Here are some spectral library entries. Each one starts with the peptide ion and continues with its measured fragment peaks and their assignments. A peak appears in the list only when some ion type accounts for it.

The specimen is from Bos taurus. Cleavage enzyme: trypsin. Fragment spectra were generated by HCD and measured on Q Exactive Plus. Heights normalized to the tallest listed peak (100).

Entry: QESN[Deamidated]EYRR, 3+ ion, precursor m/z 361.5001
136.076 | 7 "Imm-Y"
157.109 | 5 "y1-18"
158.092 | 6 "y1-17"
175.119 | 54 "y1"
239.132 | 5 "y3-17^2"
240.096 | 5 "b2-18"
241.081 | 8 "b2-17"
247.645 | 63 "y3^2"
303.162 | 20 "y4-18^2"
312.166 | 100 "y4^2"
314.195 | 4 "y2-17"
327.133 | 5 "b3-18"
355.497 | 66 "parent-18^3"
369.680 | 56 "y5^2"
404.192 | 7 "y6-18^2"
413.197 | 94 "y6^2"
442.158 | 16 "b4-18"
449.218 | 4 "int EYR"
468.713 | 26 "y7-18^2"
477.256 | 15 "y3-17"
477.720 | 7 "y7^2"
571.197 | 6 "b5-18"
606.304 | 5 "y4-17"
How sure: high

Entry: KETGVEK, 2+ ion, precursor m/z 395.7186
129.102 | 100 "y1-18"
130.087 | 37 "y1-17"
147.113 | 36 "y1"
240.133 | 22 "b2-18"
241.117 | 3 "b2-17"
258.144 | 27 "b2"
276.156 | 14 "y2"
288.120 | 2 "int ETG"
341.182 | 4 "b3-18"
359.190 | 3 "b3"
387.207 | 57 "parent-17^2"
432.245 | 5 "y4"
487.285 | 3 "a5"
498.259 | 3 "b5-17"
515.281 | 10 "b5"
533.295 | 34 "y5"
627.302 | 4 "b6-17"
644.322 | 17 "b6"
662.336 | 42 "y6"
How sure: high

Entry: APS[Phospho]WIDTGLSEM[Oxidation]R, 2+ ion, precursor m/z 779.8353
141.102 | 36 "a2"
159.092 | 22 "Imm-W"
169.097 | 34 "b2"
175.119 | 21 "y1"
238.119 | 22 "b3-98"
258.154 | 11 "y2-64"
322.154 | 21 "y2"
336.095 | 19 "b3"
387.197 | 4 "y3-64"
424.198 | 47 "b4-98"
451.199 | 8 "y3"
474.230 | 11 "y4-64"
537.286 | 18 "b5-98"
538.227 | 38 "y4"
607.266 | 17 "a5"
635.252 | 7 "b5"
644.339 | 23 "y6-64"
646.801 | 33 "y11-98^2"
651.313 | 12 "y5"
695.324 | 7 "y12-98^2"
708.337 | 42 "y6"
730.845 | 12 "parent-98^2"
744.318 | 7 "y12^2"
745.388 | 28 "y7-64"
747.840 | 9 "parent-64^2"
750.288 | 11 "b6"
809.385 | 44 "y7"
860.412 | 64 "y8-64"
906.400 | 7 "y8-18"
924.409 | 100 "y8"
973.497 | 30 "y9-64"
1037.494 | 41 "y9"
1223.575 | 16 "y10"
1292.591 | 17 "y11-98"
1390.582 | 4 "y11"
How sure: high